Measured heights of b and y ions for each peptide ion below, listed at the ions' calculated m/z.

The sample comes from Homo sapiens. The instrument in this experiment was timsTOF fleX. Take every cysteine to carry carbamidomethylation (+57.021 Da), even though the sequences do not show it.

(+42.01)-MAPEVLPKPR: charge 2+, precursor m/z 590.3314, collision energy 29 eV
245.095[80] <b2>,
471.191[19] <b4>,
497.319[100] <y4>,
570.259[38] <b5>,
610.404[46] <y5>,
709.472[46] <y6>,
838.515[43] <y7>,
935.567[33] <y8>,
1005.544[43] <b9>

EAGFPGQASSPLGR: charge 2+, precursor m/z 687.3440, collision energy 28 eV
258.108[67] <b3>,
405.177[100] <b4>,
442.277[60] <y4>,
502.230[10] <b5>,
529.309[49] <y5>,
616.341[22] <y6>,
687.310[53] <b7>,
687.378[48] <y7>,
815.437[40] <y8>,
872.458[18] <y9>,
969.511[71] <y10>,
1116.580[47] <y11>,
1173.601[16] <y12>

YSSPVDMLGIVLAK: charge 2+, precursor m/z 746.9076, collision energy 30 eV
251.103[84] <b2>,
331.234[70] <y3>,
338.135[100] <b3>,
435.187[47] <b4>,
534.256[83] <b5>,
543.386[42] <y5>,
600.408[89] <y6>,
649.283[64] <b6>,
713.492[70] <y7>,
780.323[44] <b7>,
844.532[87] <y8>,
893.407[85] <b8>,
959.559[64] <y9>,
1058.628[63] <y10>,
1063.513[58] <b10>,
1155.681[20] <y11>,
1242.713[46] <y12>,
1329.745[9] <y13>,
1346.702[29] <b13>

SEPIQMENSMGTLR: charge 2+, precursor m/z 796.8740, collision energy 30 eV
389.251[41] <y3>,
427.219[69] <b4>,
446.272[55] <y4>,
555.277[100] <b5>,
686.318[32] <b6>,
778.388[54] <y7>,
815.360[50] <b7>,
907.430[48] <y8>,
929.403[35] <b8>,
1038.471[23] <y9>,
1166.529[49] <y10>,
1305.545[31] <b12>

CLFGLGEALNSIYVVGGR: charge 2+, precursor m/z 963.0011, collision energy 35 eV
289.162[100] <y3>,
388.230[99] <y4>,
421.190[75] <b3>,
478.212[66] <b4>,
487.299[47] <y5>,
591.296[68] <b5>,
648.317[91] <b6>,
650.362[96] <y6>,
763.446[91] <y7>,
777.360[74] <b7>,
848.397[62] <b8>,
850.478[55] <y8>,
961.481[34] <b9>,
964.521[95] <y9>,
1075.524[81] <b10>,
1077.605[77] <y10>,
1148.642[14] <y11>,
1275.640[12] <b12>,
1277.685[14] <y12>,
1334.706[60] <y13>,
1504.812[77] <y15>

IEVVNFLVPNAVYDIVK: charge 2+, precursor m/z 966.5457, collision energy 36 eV
342.202[68] <b3>,
441.271[64] <b4>,
555.314[48] <b5>,
637.356[55] <y5>,
702.382[100] <b6>,
736.424[54] <y6>,
807.461[39] <y7>,
815.466[91] <b7>,
914.535[48] <b8>,
1018.557[52] <y9>,
1117.625[23] <y10>,
1230.709[25] <y11>,
1590.889[8] <y14>

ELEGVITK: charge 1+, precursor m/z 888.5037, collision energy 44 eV
361.245[100] <y3>,
460.313[54] <y4>,
517.334[25] <y5>,
528.266[45] <b5>,
641.350[48] <b6>,
646.377[24] <y6>,
742.398[28] <b7>,
759.461[43] <y7>

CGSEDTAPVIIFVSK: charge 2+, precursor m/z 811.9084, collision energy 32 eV
305.091[90] <b3>,
333.213[62] <y3>,
434.134[65] <b4>,
480.282[54] <y4>,
549.161[58] <b5>,
593.366[48] <y5>,
650.209[60] <b6>,
706.450[100] <y6>,
721.246[44] <b7>,
805.518[59] <y7>,
902.571[83] <y8>,
973.608[19] <y9>,
1074.656[54] <y10>,
1143.535[59] <b11>,
1189.683[58] <y11>,
1290.604[54] <b12>

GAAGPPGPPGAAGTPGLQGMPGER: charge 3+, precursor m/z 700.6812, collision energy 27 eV
354.177[100] <b5>,
458.236[54] <y4>,
521.261[78] <y10++>,
646.298[29] <y6>,
944.462[38] <y9>,
1041.515[71] <y10>,
1059.522[9] <b14>